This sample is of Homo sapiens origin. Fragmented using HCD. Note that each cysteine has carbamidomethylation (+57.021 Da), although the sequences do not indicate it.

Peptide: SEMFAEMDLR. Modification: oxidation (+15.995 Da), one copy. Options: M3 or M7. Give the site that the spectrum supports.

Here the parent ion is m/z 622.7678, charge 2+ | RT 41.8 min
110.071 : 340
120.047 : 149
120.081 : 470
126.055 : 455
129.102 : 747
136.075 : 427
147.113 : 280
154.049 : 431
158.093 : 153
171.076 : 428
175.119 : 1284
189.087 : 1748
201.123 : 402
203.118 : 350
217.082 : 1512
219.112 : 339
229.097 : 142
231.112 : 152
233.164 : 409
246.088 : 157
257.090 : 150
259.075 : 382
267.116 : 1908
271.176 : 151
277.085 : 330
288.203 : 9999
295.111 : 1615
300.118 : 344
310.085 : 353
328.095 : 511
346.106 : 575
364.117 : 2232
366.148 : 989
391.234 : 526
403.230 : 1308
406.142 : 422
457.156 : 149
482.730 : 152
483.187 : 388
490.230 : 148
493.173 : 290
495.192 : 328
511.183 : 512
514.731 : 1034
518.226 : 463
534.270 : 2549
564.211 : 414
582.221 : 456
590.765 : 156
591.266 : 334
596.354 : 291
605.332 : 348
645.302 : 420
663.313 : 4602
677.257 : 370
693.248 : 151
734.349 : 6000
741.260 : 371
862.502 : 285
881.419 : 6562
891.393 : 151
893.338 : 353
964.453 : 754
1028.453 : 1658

Fits M3, not M7: y5 at 663.313, y6 at 734.349 and y7 at 881.419. The peptide is SEM(ox)FAEMDLR, with the modification on M3.

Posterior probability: 0.99
Matched peaks:
288.203 → y2
881.419 → y7
734.349 → y6
663.313 → y5
534.270 → y4
364.117 → b3
267.116 → internal-M(ox)F-28
189.087 → a2
1028.453 → y8
295.111 → internal-M(ox)F
217.082 → b2
403.230 → y3
175.119 → y1
514.731 → y8^2
366.148 → internal-M(ox)FA
964.453 → y8-64
346.106 → b3-18
511.183 → b4
120.081 → immonium F
518.226 → b5-64
582.221 → b5
645.302 → y5-18
564.211 → b5-18
483.187 → a4
259.075 → internal-EM(ox)-18
893.338 → b8-64
300.118 → b3-64
219.112 → internal-FA
277.085 → internal-EM(ox)
495.192 → internal-EM(ox)FA
493.173 → b4-18
590.765 → parent-64^2
158.093 → y1-17
482.730 → y8-64^2
693.248 → b6-18
271.176 → y2-17